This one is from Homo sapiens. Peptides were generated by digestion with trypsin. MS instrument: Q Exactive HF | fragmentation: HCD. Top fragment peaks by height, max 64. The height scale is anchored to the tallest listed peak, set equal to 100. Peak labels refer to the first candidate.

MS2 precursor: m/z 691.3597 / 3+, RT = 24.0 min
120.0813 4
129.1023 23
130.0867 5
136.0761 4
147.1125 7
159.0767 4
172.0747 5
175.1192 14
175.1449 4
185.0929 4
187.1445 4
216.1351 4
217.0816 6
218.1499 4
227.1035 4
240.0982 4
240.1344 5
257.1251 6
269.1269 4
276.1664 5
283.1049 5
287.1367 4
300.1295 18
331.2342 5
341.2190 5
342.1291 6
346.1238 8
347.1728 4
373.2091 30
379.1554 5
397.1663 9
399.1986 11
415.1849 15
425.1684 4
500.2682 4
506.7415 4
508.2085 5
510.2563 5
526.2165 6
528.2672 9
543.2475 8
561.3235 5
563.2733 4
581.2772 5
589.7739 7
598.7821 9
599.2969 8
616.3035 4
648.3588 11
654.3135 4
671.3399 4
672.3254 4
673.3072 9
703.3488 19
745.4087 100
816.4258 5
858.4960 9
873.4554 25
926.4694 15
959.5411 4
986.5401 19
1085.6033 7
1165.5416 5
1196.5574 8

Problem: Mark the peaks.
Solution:
m/z 129.1023: y1-H2O
m/z 130.0867: y1-NH3
m/z 147.1125: y1
m/z 159.0767: b2
m/z 185.0929: internal PS
m/z 217.0816: internal DT
m/z 218.1499: y2
m/z 227.1035: internal PE
m/z 257.1251: internal QQ
m/z 269.1269: b3-H2O
m/z 287.1367: b3
m/z 331.2342: y3
m/z 342.1291: internal PED
m/z 346.1238: internal EDT
m/z 373.2091: y7++
m/z 415.1849: internal PSTE
m/z 506.7415: b9++
m/z 528.2672: internal PSTEL
m/z 543.2475: b5
m/z 561.3235: y5
m/z 598.7821: b11-H2O++
m/z 648.3588: y6
m/z 654.3135: b6-NH3
m/z 671.3399: b6
m/z 745.4087: y7
m/z 858.4960: y8
m/z 959.5411: y9
m/z 1196.5574: b11-H2O

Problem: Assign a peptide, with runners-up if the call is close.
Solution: ASQQQKPEDTTIPSTELAK (99%)

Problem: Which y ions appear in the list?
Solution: y1, y2, y3, y5, y6, y7, y8 and y9.

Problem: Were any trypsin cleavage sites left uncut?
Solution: No site was missed.

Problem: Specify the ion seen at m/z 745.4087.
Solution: m/z 745.4087 is y7: the last 7 residues (PSTELAK), charge 1+.